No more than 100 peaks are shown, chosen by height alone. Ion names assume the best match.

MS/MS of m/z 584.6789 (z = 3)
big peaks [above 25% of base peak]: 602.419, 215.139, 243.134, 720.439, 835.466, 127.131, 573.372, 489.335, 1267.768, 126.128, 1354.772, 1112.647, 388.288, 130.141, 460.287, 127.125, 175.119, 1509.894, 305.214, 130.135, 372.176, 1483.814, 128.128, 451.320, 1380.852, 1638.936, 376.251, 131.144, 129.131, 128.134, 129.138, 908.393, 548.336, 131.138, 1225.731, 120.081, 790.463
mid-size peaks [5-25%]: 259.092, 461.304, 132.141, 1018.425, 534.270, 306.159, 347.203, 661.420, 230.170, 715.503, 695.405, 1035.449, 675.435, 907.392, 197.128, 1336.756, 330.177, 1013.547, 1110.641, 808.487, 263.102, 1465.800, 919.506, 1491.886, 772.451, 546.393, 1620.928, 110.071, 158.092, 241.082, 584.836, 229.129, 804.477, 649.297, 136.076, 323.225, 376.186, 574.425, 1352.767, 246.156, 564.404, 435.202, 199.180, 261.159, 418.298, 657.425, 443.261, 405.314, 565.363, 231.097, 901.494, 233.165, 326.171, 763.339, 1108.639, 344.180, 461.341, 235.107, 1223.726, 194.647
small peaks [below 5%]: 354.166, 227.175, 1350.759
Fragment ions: 120.081: F immonium | 126.128: tag reporter | 127.125: tag reporter | 127.131: tag reporter | 128.128: tag reporter | 128.134: tag reporter | 129.131: tag reporter | 129.138: tag reporter | 130.135: tag reporter | 130.141: tag reporter | 131.138: tag reporter | 131.144: tag reporter | 132.141: tag reporter | 158.092: y1-NH3+ | 175.119: y1+ | 199.180: LL-CO internal | 215.139: a2+ | 227.175: LL internal | 229.129: y2-NH3+ | 231.097: EE-CO internal | 233.165: FL-CO internal | 235.107: DF-CO internal | 241.082: EE-H2O internal | 243.134: b2+ | 246.156: y2+ | 259.092: EE internal | 261.159: FL internal | 263.102: DF internal | 305.214: whole tag | 330.177: y3-NH3+ | 344.180: a3+ | 347.203: y3+ | 354.166: b3-H2O+ | 372.176: b3+ | 376.186: DFL internal | 443.261: y4-NH3+ | 460.287: y4+ | 546.393: IK[+304.2071] internal | 548.336: K[+304.2071]D internal | 573.372: y5+ | 657.425: EIK[+304.2071]-H2O internal | 661.420: IK[+304.2071]D internal | 675.435: EIK[+304.2071] internal | 695.405: K[+304.2071]DF internal | 720.439: y6+ | 790.463: EIK[+304.2071]D internal | 804.477: EEIK[+304.2071] internal | 808.487: IK[+304.2071]DF internal | 835.466: y7+ | 1267.768: y8+ | 1380.852: y9+ | 1491.886: y10-H2O+ | 1509.894: y10+ | 1620.928: y11-H2O+ | 1638.936: y11+
Suggested sequence: IEEIK[+304.2071]DFLLTAR (confidence 99%)
Chemical formula: C74[13C]7H135N17[15N]2O23 | Explained intensity: 66% | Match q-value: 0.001 | Protein: Large ribosomal subunit protein eL38 (Rpl38, Q9JJI8) | Residues: 5-16 | Stretches of unproven order: none

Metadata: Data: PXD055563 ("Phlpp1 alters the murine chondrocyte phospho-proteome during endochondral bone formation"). The material is from Mus musculus. Recorded for this sample: material: chondrocytes; extract: total protein (unenriched); fraction: 07. Proteins were digested with trypsin. Measured on Orbitrap Fusion Lumos.